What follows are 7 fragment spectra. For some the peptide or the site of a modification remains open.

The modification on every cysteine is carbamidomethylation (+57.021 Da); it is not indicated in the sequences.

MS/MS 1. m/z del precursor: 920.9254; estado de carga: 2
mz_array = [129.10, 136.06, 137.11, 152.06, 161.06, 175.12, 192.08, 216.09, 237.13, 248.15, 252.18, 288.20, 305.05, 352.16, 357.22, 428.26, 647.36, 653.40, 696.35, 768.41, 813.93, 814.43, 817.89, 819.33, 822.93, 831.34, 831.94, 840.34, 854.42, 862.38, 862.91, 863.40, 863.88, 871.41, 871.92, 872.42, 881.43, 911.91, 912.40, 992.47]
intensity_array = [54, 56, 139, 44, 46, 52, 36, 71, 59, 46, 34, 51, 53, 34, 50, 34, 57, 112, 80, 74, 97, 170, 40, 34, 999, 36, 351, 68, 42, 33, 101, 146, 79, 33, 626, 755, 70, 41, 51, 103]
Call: HVDSLSQRS(ph)PKAS(ph)LR 65% or HVDS(ph)LSQRSPKAS(ph)LR 20% or HVDSLS(ph)QRSPKAS(ph)LR 10%
Species: Homo sapiens
Peak annotations (best match):
872.42  parent-H3PO4++ iso1
871.92  parent-H3PO4++
653.40  y6-H3PO4
992.47  b9-H3PO4
696.35  y12-H3PO4++
237.13  b2
175.12  y1
912.40  parent-NH3++
288.20  y2
357.22  y3-H3PO4
911.91  parent-H2O++
352.16  b3
428.26  y4-H3PO4

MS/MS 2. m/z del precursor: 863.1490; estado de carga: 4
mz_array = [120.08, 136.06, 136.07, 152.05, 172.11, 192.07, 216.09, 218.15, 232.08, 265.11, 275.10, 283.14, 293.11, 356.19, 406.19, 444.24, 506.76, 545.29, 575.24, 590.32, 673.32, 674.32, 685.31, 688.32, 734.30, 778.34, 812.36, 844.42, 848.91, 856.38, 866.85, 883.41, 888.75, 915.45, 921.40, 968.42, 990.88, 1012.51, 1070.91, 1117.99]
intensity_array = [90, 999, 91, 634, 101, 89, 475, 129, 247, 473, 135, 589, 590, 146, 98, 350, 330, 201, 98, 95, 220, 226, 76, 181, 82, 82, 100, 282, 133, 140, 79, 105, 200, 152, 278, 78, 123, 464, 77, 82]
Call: unassigned

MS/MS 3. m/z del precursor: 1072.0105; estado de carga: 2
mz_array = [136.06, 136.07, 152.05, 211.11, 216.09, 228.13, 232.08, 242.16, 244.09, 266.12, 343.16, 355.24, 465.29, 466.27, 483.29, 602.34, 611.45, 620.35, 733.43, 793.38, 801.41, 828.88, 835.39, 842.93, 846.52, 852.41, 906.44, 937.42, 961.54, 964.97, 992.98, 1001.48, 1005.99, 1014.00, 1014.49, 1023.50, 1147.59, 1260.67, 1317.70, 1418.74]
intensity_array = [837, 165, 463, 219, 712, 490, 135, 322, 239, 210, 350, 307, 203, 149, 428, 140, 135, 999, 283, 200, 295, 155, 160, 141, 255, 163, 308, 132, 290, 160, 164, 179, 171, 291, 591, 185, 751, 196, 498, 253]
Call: VQDTS(ph)NTGLGEDIIHQLSK(+8) 85% or VQDT(ph)SNTGLGEDIIHQLSK(+8) 10%
Precursor mass error: -1.0 ppm
Backbone bonds with an ion: 13 of 18
Species: Homo sapiens
Peak annotations (best match):
620.35  y5
1147.59  y10
1317.70  y12
228.13  b2
483.29  y4
343.16  b3
242.16  y2
355.24  y3
801.41  y15-H3PO4++
961.54  y8
733.43  y6
846.52  y7
1418.74  y13
244.09  int. QD
211.11  b2-NH3
266.12  int. HQ
465.29  y4-H2O
1260.67  y11
466.27  y4-NH3
602.34  y5-H2O

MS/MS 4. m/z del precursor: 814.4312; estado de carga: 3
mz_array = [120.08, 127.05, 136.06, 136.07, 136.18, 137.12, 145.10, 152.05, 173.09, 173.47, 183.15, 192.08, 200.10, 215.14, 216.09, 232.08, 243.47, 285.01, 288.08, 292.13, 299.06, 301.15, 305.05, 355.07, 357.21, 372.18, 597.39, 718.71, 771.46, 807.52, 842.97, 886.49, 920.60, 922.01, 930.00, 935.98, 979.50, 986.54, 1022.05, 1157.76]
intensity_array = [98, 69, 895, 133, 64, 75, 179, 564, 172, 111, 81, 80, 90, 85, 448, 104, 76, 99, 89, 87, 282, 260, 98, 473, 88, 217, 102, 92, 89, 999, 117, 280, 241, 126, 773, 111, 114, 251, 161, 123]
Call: no confident match

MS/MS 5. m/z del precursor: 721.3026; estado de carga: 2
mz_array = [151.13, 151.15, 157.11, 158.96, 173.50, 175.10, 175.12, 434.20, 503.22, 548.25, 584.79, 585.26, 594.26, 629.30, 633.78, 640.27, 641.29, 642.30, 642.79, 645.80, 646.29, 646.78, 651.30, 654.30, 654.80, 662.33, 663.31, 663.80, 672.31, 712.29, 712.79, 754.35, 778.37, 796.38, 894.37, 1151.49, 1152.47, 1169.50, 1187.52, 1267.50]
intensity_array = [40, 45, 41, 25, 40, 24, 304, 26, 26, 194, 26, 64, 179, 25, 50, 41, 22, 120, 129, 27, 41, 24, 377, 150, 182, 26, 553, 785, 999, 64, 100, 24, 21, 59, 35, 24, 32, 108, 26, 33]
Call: REFDRHS(ph)GSDR 85% or REFDRHSGS(ph)DR 15%
Precursor mass error: +0.8 ppm
Backbone bonds with an ion: 4 of 10
Species: Homo sapiens
Peak annotations (best match):
672.31  parent-H3PO4++
175.12  y1
548.25  b4
594.26  y10-H3PO4++
1169.50  b10-H3PO4
712.79  parent-NH3++
585.26  b10-H3PO4++
712.29  parent-H2O++
796.38  y7-H3PO4
157.11  y1-H2O
640.27  y6-H3PO4
894.37  y7
1267.50  b10
1152.47  b9
503.22  y5-H3PO4
1187.52  y10-H3PO4
434.20  y4

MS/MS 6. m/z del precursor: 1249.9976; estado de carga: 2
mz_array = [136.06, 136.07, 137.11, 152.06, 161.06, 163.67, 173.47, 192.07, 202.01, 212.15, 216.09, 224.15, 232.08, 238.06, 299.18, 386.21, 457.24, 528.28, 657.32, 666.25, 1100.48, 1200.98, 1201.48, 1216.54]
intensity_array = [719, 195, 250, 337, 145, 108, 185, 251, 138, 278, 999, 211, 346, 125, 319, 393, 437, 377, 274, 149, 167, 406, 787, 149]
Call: unknown

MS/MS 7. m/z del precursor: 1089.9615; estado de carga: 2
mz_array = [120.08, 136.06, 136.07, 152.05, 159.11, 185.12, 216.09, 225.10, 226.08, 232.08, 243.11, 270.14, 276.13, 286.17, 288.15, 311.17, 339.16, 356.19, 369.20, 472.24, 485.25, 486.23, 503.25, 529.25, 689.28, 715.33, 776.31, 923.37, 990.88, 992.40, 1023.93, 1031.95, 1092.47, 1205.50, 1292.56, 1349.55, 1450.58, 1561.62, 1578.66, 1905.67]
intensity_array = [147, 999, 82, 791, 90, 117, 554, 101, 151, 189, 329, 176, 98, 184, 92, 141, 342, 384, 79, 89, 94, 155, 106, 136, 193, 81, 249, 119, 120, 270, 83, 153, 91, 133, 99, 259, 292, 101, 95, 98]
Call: QNLFQTGSNVS(ph)FSCGGETR(+10) 98%
Precursor mass error: +0.4 ppm
Backbone bonds with an ion: 10 of 18
Species: Homo sapiens
Peak annotations:
356.19  b3
339.16  b3-NH3
243.11  b2
1450.58  y14-H3PO4
992.40  y9-H3PO4
1349.55  y13-H3PO4
776.31  y7
689.28  y6
286.17  y2
486.23  b4-NH3
226.08  b2-NH3
120.08  imm. F
529.25  y5
1205.50  y11-H3PO4
923.37  y8
185.12  y1
503.25  b4
225.10  b2-H2O
1292.56  y12-H3PO4
276.13  int. FQ
1578.66  y15-H3PO4
485.25  b4-H2O
472.24  y4
715.33  b6-NH3

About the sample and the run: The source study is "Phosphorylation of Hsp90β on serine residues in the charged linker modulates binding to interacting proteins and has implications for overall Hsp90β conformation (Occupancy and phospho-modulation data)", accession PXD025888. The sample comes from Homo sapiens. MS used: Orbitrap Fusion.